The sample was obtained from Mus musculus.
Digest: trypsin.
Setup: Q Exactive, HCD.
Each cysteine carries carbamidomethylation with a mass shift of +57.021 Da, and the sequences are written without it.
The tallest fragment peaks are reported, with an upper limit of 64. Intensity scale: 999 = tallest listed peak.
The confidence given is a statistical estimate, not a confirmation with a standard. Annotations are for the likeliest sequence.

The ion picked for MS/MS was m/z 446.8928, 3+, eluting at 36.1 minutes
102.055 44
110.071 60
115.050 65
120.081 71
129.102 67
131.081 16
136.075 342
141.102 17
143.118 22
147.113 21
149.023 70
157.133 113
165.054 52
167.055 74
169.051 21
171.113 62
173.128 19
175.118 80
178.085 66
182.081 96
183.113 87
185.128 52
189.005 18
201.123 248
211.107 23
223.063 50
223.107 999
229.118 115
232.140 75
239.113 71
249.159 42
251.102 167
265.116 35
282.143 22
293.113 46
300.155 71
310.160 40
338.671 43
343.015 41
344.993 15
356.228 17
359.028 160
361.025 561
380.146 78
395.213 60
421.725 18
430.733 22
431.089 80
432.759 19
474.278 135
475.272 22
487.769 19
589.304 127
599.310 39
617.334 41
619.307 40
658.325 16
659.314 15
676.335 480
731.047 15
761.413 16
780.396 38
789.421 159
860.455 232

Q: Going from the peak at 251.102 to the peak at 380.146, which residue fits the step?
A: It works out to 129.044, which fits glutamate (E) (residue mass 129.043).

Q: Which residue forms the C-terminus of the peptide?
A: It is arginine (R).

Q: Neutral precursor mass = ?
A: Evaluating 3 × (m/z − 1.00728) gives 1337.657 Da.

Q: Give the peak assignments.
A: 102.055 (E immonium); 136.075 (Y immonium); 143.118 (int(VA-28)); 157.133 (int(AL-28)); 171.113 (int(VA)); 173.128 (int(LS-28)); 175.118 (y1); 183.113 (int(LS-18)); 185.128 (int(AL)); 201.123 (int(LS)); 211.107 (int(EV-18)); 223.107 (a2); 229.118 (int(EV)); 232.140 (y2); 251.102 (b2); 265.116 (int(YE-28)); 282.143 (int(EVA-18)); 293.113 (int(YE)); 300.155 (int(EVA)); 338.671 (y5(2+)); 380.146 (b3); 395.213 (y6(2+)); 421.725 (y7-18(2+)); 430.733 (y7(2+)); 474.278 (y3); 589.304 (y4); 658.325 (y5-18); 659.314 (y5-17); 676.335 (y5); 789.421 (y6); 860.455 (y7)

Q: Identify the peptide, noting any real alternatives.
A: SYEVALSDK[GG]GR
Probability correct: 99%

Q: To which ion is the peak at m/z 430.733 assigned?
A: m/z 430.733 is assigned as y7(2+), that is, the last 7 residues (ALSDKGR), charge 2+.

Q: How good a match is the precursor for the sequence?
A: We calculate m/z 446.8931, so the error is -0.7 ppm.

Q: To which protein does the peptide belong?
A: Fibronectin type III domain-containing protein 3B (Fndc3b, Q6NWW9), residues 318 to 328.

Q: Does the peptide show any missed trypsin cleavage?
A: No missed cleavages.